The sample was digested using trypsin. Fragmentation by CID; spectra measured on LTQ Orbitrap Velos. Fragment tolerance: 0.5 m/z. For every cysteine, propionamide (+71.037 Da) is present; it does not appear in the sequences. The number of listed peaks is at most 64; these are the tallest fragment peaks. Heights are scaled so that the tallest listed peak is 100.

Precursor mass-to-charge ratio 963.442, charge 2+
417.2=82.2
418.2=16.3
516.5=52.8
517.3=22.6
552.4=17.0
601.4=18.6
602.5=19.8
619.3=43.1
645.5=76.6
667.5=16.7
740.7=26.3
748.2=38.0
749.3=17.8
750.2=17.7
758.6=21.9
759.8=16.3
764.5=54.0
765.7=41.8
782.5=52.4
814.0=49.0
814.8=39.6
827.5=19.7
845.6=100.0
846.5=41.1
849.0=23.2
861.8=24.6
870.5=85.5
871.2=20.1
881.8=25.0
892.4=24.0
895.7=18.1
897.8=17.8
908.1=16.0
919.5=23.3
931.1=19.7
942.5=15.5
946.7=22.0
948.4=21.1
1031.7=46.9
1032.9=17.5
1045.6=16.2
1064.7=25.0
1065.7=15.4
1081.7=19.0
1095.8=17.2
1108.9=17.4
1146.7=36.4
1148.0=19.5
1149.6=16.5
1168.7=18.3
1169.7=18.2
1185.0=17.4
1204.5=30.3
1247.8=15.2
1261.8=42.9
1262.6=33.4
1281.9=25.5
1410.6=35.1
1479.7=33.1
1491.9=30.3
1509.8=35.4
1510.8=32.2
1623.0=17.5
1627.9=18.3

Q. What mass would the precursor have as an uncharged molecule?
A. Mass (neutral) 1924.869 Da, computed as (m/z − 1.00728) × 2.

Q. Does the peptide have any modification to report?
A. Yes. The peptide carries the following: dioxidation on W5.

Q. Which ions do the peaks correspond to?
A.
y3: 417.2
y4: 516.5
y5: 645.5
y6: 758.6
y7: 845.6
y9: 1031.7
y10: 1146.7
y11: 1261.8
y12: 1479.7
y13^2: 814.0
y14^2: 870.5
b7: 895.7
b9: 1081.7
b10: 1168.7
b11: 1281.9
b12: 1410.6
b13: 1509.8
b14: 1623.0
y12^2 or y6-18: 740.7
y3 iso1: 418.2
y4 iso1: 517.3
y7 iso1: 846.5
y9 iso1: 1032.9
b13 iso1: 1510.8

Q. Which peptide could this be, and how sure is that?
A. GELFW[Dioxidation]DDGESLEVLER
Estimated probability: 0.90

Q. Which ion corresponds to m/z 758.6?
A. m/z: 758.6 | Ion: y6 | Description: the last 6 residues (LEVLER), charge 1+